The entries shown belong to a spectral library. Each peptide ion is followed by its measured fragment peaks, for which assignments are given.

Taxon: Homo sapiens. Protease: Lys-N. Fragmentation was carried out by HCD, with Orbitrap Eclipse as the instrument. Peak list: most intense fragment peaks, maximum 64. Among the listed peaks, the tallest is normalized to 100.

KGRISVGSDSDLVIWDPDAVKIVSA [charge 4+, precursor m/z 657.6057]
120.080 18
129.102 33
130.065 20
141.102 6
159.091 50 immonium W
166.086 6
177.086 25 y2+
185.092 6 int(DP-CO)
185.165 5 int(LV-CO)
187.087 4
187.106 5 int(SV)
213.086 9 int(DP)
213.160 6 int(LV)
229.011 8
229.044 10
284.124 10 int(PDA)
285.086 17
302.114 10 int(WD)
328.113 5 int(DPD)
383.191 12 int(PDAV)
415.200 9
450.260 23 y9++
498.219 7
503.763 6
511.280 6
517.332 10 y5+
542.774 7 b11-H2O++
543.269 6 b11-NH3++
551.775 66 b11++
585.805 5
594.321 22
599.312 9 b12-H2O++
601.311 9
606.359 5
608.318 100 b12++
624.374 20 b6-NH3+
635.349 6
641.407 4 b6+
643.856 20
648.846 8 b13-H2O++
664.864 5
665.361 6
684.309 6
687.434 7 y7+
714.398 27 b14++
723.439 22
739.391 6
802.464 8 y8+
807.426 6 b15++
810.472 8
838.465 6
864.950 11 b16++
899.518 23 y9+
901.496 6
925.490 8
1006.519 8 b19++
1014.543 6 y10+
1102.536 12 b11+
1103.560 10
1132.558 7
1200.602 4 y11+
1201.622 9
1215.637 12 b12+
1314.695 14 b13+
Estimated confidence: 0.99